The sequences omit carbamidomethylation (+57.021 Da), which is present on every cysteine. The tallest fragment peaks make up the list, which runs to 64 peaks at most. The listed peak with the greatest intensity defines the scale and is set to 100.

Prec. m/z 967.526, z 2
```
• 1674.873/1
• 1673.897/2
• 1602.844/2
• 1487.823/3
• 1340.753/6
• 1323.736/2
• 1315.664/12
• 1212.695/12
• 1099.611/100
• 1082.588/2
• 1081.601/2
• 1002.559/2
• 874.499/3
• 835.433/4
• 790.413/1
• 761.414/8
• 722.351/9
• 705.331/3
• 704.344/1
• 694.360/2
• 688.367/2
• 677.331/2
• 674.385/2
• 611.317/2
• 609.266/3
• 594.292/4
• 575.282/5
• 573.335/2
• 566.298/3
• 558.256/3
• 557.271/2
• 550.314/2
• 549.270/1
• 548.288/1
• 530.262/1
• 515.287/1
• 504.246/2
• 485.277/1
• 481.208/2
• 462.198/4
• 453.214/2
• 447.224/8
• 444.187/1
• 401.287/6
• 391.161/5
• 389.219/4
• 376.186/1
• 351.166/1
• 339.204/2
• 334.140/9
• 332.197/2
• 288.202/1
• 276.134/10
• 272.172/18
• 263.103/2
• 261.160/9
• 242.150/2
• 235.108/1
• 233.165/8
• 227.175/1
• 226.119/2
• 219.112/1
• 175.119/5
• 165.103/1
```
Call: LFADFQIPQISTGDILR
Chance of being right: 0.99
PTMs: none
Elemental formula: C89H140N22O26
Theoretical neutral mass: 1933.0309 Da
Cleavages seen: 14 of 16
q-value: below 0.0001
Organism: Myxococcus xanthus
Order not fixed by the main ion series: L1-F2, G13-D14
Peak assignments: 1099.611 [y10] | 1212.695 [y11] | 276.134 [internal FQ] | 334.140 [internal FAD] | 261.160 [b2] | 722.351 [b6] | 761.414 [y7] | 233.165 [a2] | 447.224 [b4] | 401.287 [y3] | 1340.753 [y12] | 175.119 [y1] | 391.161 [internal DFQ] | 389.219 [internal FQI] | 462.198 [internal ADFQ] | 835.433 [b7] | 594.292 [b5] | 1487.823 [y13] | 566.298 [a5] | 874.499 [y8] | 705.331 [b6-NH3] | 1082.588 [y10-NH3] | 332.197 [b3] | 1602.844 [y14] | 504.246 [internal DFQI] | 263.103 [internal DF] | 674.385 [y6] | 1323.736 [y12-NH3] | 573.335 [y5] | 481.208 [internal FADF] | 226.119 [internal PQ] | 242.150 [internal QI] | 339.204 [internal QIP] | 1002.559 [y9] | 550.314 [y10²⁺] | 1081.601 [y10-H2O] | 1673.897 [y15] | 694.360 [a6] | 704.344 [b6-H2O] | 227.175 [internal IL] | 235.108 [internal DF-CO] | 288.202 [y2] | 219.112 [internal FA]

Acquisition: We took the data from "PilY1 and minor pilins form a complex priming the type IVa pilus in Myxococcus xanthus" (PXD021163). Taxonomy: Myxococcus xanthus DK 1622. Sample conditions: strain: DK1622 derivative. Digestion of the proteins employed trypsin. Acquisition instrument: Q Exactive.